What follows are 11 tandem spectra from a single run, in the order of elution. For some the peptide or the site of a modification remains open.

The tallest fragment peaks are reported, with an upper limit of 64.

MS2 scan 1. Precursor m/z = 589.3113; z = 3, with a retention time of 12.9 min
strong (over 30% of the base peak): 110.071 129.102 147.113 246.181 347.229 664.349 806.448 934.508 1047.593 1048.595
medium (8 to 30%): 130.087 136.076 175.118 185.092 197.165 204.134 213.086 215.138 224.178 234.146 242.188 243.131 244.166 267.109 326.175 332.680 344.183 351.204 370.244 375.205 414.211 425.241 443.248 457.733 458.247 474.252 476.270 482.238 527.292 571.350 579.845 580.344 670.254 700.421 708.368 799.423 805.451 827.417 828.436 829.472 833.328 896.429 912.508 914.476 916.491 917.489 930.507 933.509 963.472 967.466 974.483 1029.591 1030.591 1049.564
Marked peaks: 175.118 y1+ +R, 527.292 b4+, 664.349 b5+ +H, 332.680 b5++, 827.417 b6+ +Y, 414.211 b6++, 974.483 b7+ +F, 799.423 a6+, 110.071 immonium H, 136.076 immonium Y
Possible peptides:
1. RIEQHYFGKGSSSIR isolated at M+1 | 60%
2. something else | 40%
Observed mass: 1764.912 Da (M+1 peak)

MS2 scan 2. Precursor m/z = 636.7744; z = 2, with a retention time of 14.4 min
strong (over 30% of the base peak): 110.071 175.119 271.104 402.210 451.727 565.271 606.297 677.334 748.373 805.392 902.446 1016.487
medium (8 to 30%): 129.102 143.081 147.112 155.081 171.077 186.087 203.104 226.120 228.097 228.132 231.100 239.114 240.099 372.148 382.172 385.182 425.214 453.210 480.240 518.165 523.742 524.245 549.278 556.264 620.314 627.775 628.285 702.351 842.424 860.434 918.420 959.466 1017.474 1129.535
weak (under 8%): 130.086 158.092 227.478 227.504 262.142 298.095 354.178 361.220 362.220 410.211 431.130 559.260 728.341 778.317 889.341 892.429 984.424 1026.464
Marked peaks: 271.104 y2+ +HD, 431.130 y3+ +C(cam), 518.165 y4+ +S, 778.317 y6+ +FL, 239.114 b2+ +HT, 842.424 b7+, 889.341 y7-NH3+, 984.424 b8-H2O+, 627.775 precursor-H2O++, 110.071 immonium H
Possible peptides:
1. HTQQFLSC(cam)HD | 70%
2. something else | 30%
Observed mass: 1271.534 Da

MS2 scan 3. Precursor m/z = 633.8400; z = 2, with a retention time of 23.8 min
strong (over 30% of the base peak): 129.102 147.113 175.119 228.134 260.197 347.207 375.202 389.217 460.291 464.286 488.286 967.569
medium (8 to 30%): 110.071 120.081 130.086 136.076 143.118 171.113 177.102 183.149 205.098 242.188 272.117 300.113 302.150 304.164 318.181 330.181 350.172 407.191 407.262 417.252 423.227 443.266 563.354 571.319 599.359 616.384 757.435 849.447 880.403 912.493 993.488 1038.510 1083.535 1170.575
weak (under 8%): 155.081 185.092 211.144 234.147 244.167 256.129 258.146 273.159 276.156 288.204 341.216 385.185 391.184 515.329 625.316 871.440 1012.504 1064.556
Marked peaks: 175.119 y1+ +R, 515.329 y4+ +QIV, 757.435 y6+ +NQ, 967.569 y8+ +PI, 300.113 b2+ +C(pyrocam)R, 880.403 b7+, 993.488 b8+ +I, 272.117 a2+
Possible peptides:
1. C(pyrocam)RPINQQIVR | 40%
2. something else | 60%
Observed mass: 1265.665 Da

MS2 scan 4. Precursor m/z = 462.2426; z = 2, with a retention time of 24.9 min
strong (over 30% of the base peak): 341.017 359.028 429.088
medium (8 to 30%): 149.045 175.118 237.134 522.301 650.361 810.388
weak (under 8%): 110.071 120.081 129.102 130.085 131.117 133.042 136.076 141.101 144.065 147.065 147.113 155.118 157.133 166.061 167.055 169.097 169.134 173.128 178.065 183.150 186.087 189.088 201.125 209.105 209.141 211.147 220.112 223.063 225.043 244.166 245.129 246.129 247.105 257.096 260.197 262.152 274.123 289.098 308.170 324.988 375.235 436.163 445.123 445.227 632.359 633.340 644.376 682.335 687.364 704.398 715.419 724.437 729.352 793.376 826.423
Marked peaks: 175.118 y1+ +R, 262.152 y2+ +S, 375.235 y3+ +L, 522.301 y4+ +F, 650.361 y5+ +Q, 810.388 y6+ +C(cam), 274.123 b2+ +IC(cam), 245.129 y2-NH3+, 632.359 y5-H2O+, 633.340 y5-NH3+, 793.376 y6-NH3+, 246.129 a2+, 120.081 immonium F, 133.042 immonium C(cam)
Possible peptides:
1. IC(cam)QFLSR | 90%
Calculated monoisotopic mass: 922.4695 Da
Error: +1.3 ppm
Explained intensity: 15%
From protein: Sulfotransferase (SULT2B1, A1A4N6)
Position in protein: 223-229
Observed mass: 922.471 Da

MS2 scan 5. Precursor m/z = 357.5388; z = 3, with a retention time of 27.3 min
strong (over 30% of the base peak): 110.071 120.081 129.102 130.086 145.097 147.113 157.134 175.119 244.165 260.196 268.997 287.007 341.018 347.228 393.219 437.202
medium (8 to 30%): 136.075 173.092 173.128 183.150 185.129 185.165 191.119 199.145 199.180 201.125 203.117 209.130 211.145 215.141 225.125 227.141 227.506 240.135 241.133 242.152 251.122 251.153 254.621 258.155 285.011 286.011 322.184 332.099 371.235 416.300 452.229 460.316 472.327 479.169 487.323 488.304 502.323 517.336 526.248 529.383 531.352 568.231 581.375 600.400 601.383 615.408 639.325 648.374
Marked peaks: 147.113 y1+ +K, 260.196 y2+ +I, 460.316 y4+ +SL, 517.336 y5+ +G, 648.374 y6+ +M, 393.219 y7++ +H, 173.092 b2+ +TA, 129.102 y1-H2O+, 130.086 y1-NH3+, 203.117 b4-H2O++, 145.097 a2+, 322.184 int. ALH, 110.071 immonium H
Possible peptides:
1. TALHMGSLIK | 99%
Calculated monoisotopic mass: 1069.5954 Da
Error: -0.8 ppm
Explained intensity: 30%
From protein: Aldehyde dehydrogenase 1A1 (ALDH1A1, P48644)
Position in protein: 201-210
Observed mass: 1069.595 Da

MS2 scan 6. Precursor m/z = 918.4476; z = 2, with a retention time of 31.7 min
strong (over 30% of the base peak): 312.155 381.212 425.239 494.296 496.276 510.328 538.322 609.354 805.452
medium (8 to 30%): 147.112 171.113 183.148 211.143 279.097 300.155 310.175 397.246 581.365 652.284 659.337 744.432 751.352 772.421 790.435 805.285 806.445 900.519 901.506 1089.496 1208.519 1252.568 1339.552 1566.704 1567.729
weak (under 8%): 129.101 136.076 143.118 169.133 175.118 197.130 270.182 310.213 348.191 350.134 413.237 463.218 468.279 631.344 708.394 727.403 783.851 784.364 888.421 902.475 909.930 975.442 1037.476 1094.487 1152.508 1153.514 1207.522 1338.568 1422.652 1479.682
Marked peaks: -
Possible peptides: no peptide assigned
Observed mass: 1834.881 Da

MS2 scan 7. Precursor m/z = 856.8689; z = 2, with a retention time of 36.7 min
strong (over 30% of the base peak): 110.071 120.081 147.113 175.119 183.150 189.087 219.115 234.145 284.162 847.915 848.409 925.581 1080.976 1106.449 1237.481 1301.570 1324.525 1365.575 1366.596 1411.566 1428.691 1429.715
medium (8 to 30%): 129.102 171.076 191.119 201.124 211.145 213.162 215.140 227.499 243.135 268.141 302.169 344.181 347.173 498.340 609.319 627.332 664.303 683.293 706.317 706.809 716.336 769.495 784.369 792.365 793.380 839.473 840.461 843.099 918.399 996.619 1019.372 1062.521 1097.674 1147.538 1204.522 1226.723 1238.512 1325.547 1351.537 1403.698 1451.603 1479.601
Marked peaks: 147.113 y1+ +K, 234.145 y2+ +S, 918.399 y8+, 1106.449 y10+ +GM, 1324.525 y12+ +SM, 1411.566 y13+ +S, 189.087 b2+ +ST, 302.169 b3+ +L, 664.303 b7+, 1019.372 b10+ +MSD(na), 1237.481 b12+ +AF, 1351.537 b13+ +N, 1479.601 b14+ +Q, 129.102 y1-H2O+, 171.076 b2-H2O+, 284.162 b3-H2O+, 120.081 immonium F
Possible peptides:
1. STLSSMGMSDAFNQSK + a sodium ion in place of a proton (+21.982 Da) (site open) | 90%
From protein: Serpin B10 (SERPINB10, A5PJK0)
Position in protein: 304-319
Observed mass: 1711.723 Da

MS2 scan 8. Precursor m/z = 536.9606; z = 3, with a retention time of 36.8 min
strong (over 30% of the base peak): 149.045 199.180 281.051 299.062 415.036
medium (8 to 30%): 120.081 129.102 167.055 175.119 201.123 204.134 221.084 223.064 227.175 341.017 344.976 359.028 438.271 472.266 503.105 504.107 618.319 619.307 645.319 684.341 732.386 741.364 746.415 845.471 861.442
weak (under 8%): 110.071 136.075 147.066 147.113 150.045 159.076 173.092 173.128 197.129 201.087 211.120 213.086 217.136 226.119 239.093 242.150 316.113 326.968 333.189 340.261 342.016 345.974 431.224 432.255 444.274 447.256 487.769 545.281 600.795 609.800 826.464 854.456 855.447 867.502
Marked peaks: -
Possible peptides: no confident match
Observed mass: 1607.860 Da

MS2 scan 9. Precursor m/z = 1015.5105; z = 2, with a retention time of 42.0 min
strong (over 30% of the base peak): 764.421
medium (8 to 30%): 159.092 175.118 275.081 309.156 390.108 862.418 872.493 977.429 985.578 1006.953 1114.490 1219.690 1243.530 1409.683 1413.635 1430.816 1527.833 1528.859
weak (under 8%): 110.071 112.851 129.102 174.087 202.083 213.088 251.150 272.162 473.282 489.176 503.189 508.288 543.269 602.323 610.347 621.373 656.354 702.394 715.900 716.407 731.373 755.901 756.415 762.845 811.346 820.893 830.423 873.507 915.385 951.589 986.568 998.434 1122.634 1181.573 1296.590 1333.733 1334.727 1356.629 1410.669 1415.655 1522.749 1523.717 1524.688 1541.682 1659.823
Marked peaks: 175.118 y1+ +R, 1181.573 y10+, 1296.590 y11+ +N(deam), 1409.683 y12+ +I, 1522.749 y13+ +L, 1659.823 y14+ +H, 830.423 y14++, 272.162 b3+ +SAI, 508.288 b5+ +VH, 621.373 b6+ +L, 110.071 immonium H
Possible peptides:
1. SAIVHLIN(deam)YQDDAELATR | 35%
2. SAIVHLINYQ(deam)DDAELATR | 25%
3. something else | 40%
Observed mass: 2029.006 Da

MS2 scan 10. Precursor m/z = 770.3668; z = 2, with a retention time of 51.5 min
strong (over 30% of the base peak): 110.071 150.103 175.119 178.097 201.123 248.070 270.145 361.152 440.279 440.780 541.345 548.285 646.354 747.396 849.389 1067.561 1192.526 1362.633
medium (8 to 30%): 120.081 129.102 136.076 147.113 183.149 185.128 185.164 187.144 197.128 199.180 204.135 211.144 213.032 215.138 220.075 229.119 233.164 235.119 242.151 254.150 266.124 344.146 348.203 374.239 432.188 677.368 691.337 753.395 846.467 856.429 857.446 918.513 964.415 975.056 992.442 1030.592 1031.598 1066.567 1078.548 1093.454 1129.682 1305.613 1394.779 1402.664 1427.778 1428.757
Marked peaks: -
Possible peptides: none found
Observed mass: 1538.719 Da

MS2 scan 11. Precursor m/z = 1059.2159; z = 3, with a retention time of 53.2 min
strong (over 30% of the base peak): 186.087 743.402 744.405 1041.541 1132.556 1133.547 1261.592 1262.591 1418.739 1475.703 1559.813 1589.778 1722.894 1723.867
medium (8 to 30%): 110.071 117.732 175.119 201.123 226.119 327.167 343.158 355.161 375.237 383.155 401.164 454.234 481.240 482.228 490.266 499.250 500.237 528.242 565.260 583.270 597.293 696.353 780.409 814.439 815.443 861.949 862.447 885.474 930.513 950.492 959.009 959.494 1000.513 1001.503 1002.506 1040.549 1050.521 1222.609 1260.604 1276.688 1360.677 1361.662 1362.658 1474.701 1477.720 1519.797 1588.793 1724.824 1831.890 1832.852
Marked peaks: 862.447 y7+, 1050.521 y9+ +ST, 1276.688 y11+ +LL, 1559.813 y14+ +PAD, 780.409 y14++, 1722.894 y15+ +Y, 861.949 y15++, 1132.556 y21++, 401.164 b4+, 500.237 b5+ +V, 1222.609 y23-H2O++, 383.155 b4-H2O+, 482.228 b5-H2O+, 583.270 b6-H2O+, 696.353 b7-H2O+, 201.123 a2+
Possible peptides:
1. EVGDVTIVVNN(deam)AGAIYPADLLSTKDEEITK | 35%
2. EVGDVTIVVN(deam)NAGAIYPADLLSTKDEEITK | 35%
3. EVGDVTIVVNNAGAIYPADLLSTKDEEITK isolated at M+1 | 15%
4. something else | 15%
From protein: 17beta-estradiol 17-dehydrogenase (HSD17B13, Q29RS1)
Position in protein: 110-139
Observed mass: 3174.626 Da

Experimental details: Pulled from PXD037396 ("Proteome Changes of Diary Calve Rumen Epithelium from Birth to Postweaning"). Species sampled: Bos taurus. Recorded for this sample: strain: Holstein; material: rumen epithelium. Proteins were subjected to digestion with trypsin. Run on Q Exactive HF, fragmented with HCD.